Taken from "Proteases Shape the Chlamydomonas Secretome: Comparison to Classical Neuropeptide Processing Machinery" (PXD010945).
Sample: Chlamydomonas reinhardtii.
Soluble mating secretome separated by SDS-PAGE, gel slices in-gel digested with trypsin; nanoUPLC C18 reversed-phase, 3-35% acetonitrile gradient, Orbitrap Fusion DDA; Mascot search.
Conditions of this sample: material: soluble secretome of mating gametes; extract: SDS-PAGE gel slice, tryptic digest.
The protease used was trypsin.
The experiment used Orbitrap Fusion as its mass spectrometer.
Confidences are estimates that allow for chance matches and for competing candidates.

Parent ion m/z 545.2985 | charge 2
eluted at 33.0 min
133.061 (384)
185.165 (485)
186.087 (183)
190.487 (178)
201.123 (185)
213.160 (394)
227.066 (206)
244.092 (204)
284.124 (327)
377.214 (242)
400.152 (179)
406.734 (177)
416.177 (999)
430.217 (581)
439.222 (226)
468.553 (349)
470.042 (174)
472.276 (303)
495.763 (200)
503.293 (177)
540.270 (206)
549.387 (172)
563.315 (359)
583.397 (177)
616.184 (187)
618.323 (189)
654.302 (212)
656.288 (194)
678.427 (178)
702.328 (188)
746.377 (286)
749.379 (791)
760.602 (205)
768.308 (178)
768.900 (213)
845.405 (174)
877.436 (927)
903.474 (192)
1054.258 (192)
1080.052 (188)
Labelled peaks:
| m/z | ion |
|---|---|
| 377.214 | y3 |
| 563.315 | y5 |
| 749.379 | y7 |
| 877.436 | y8 |
| 439.222 | y8(2+) |
| 495.763 | y9(2+) |
| 213.160 | b2 |
| 430.217 | y8-H2O(2+) |
| 185.165 | a2 |
Proposed sequence: VLQGESVTTR - 99%
Mods: none; Mass error: -0.1 ppm; Backbone bonds with an ion: 5 of 9; Taxon: Chlamydomonas reinhardtii; Residues whose order the peaks leave open: G4-E5, S6-V7, T8-R10